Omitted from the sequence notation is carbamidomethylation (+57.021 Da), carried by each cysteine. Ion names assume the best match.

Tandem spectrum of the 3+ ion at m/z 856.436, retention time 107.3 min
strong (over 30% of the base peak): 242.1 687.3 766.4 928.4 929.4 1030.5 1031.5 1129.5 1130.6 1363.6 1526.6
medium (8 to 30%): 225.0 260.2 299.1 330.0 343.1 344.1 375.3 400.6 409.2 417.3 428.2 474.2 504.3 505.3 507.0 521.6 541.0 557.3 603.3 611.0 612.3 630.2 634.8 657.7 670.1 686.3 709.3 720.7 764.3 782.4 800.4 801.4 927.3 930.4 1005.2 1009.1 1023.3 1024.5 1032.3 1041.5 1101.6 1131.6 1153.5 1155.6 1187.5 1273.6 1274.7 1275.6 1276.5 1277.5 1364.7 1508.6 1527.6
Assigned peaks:
260.2,y2
375.3,y3
504.3,y4
603.3,y5
766.4,y6
929.4,y7
1030.5,y8
1129.5,y9
1276.5,y10
1363.6,y11
1526.6,y12
764.3,y12++
242.1,b2
630.2,b6
687.3,b7
800.4,b8
928.4,b9
1041.5,b10
225.0,b2-NH3
612.3,b6-H2O
782.4,b8-H2O
1024.5,b10-NH3
1273.6,b12-H2O
930.4,y7 iso1
1031.5,y8 iso1
1130.6,y9 iso1
1274.7,b12-H2O iso1
1277.5,y10 iso1
1364.7,y11 iso1
1527.6,y12 iso1
What it could be:
1) IQSTAEGIQLYSFVTYYVEDLK [confident]
Bonds covered: 16 of 21
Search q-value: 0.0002
Taxon: Homo sapiens

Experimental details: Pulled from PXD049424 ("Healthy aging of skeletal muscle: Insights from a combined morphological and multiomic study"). Source species: Homo sapiens. Sample conditions: material: skeletal muscle biopsy; clinical group: healthy (no neuromuscular disorder); extract: whole tissue protein lysate, tryptic digest. For digestion, trypsin was used. Spectra were recorded on Orbitrap Fusion Lumos using HCD fragmentation. Expect fragment mass errors of up to 0.5 m/z.